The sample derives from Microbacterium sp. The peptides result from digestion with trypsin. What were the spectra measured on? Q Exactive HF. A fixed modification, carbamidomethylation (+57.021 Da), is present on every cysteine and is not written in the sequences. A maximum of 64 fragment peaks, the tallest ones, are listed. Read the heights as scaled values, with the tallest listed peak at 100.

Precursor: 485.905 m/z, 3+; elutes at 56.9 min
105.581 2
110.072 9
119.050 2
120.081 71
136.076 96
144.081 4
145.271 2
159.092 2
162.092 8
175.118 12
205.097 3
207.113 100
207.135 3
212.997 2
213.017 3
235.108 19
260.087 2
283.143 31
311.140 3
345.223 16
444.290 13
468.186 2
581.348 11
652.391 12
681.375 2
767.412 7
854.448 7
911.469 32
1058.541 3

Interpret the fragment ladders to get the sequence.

Precursor m/z = 485.905, charge = 3+, neutral mass = 1454.693 Da.

y series (read from the C-terminus; start 19.018, water plus a proton):
y1 175.118: +156.100 = R
y3 345.223: +170.105 = a gap consistent with A + V, or G + L/I
y4 444.290: +99.067 = V
y5 581.348: +137.058 = H
y6 652.391: +71.043 = A
y7 767.412: +115.021 = D
y8 854.448: +87.036 = S
y9 911.469: +57.021 = G
y10 1058.541: +147.072 = F
Delta (MH+ - last y): 397.16 = a gap, not read here

Putting the steps together: [397.16]FGSDAHV[170.105]R. This is not a full sequence.

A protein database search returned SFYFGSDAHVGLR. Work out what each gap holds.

SFY weighs 397.164, for the gap of 397.16.
GL weighs 170.106, for the gap of 170.105.
Its calculated mass is 1454.694 Da, and the precursor gives 1454.693.

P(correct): 99%
Annotation:
imm. H: 110.072
imm. F: 120.081
imm. Y: 136.076
y_1: 175.118
FG internal: 205.097
a_2: 207.113
b_2: 235.108
GSD internal: 260.087
FY-CO internal: 283.143
FY internal: 311.140
y_3: 345.223
y_4: 444.290
y_5: 581.348
y_6: 652.391
y_7: 767.412
y_8: 854.448
y_9: 911.469
y_10: 1058.541